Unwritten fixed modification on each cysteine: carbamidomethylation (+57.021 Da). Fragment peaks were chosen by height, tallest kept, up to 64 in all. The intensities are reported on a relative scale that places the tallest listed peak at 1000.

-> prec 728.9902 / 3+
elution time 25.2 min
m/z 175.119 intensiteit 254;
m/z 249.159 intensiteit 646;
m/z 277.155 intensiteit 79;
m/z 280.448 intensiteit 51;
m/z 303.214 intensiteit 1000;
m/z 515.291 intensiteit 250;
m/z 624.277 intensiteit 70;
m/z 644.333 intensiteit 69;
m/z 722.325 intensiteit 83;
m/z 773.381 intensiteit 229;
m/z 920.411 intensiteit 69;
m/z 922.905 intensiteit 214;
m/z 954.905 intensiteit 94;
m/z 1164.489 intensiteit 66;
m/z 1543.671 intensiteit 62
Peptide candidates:
  YLCERPSEETM[+15.9949]EEPDKR, firm, 99%
Theoretical neutral mass: 2183.9463 Da; Explained intensity: 97%; Bond coverage: 9 of 16; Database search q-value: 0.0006; Protein: SRCR domain-containing protein (DPMN_026700, A0A9D4LT44); Protein positions: 338-354; Species: Dreissena polymorpha; Measured neutral mass: 2183.949 Da; Residues whose order the peaks leave open: Y1-L2, C3-R5, P6-E9, P14-D15
What each peak is:
* 175.119 = y1
* 249.159 = a2
* 277.155 = b2
* 303.214 = y2
* 515.291 = y4
* 624.277 = b10-H2O++
* 644.333 = y5
* 722.325 = b5
* 773.381 = y6
* 920.411 = y7
* 922.905 = y15-CH4SO++
* 954.905 = y15++
* 1164.489 = b9

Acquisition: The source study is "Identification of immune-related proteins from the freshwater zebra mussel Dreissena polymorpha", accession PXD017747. The sample was taken from Dreissena polymorpha. Digestion enzyme: trypsin. Instrument for these spectra: Q Exactive HF.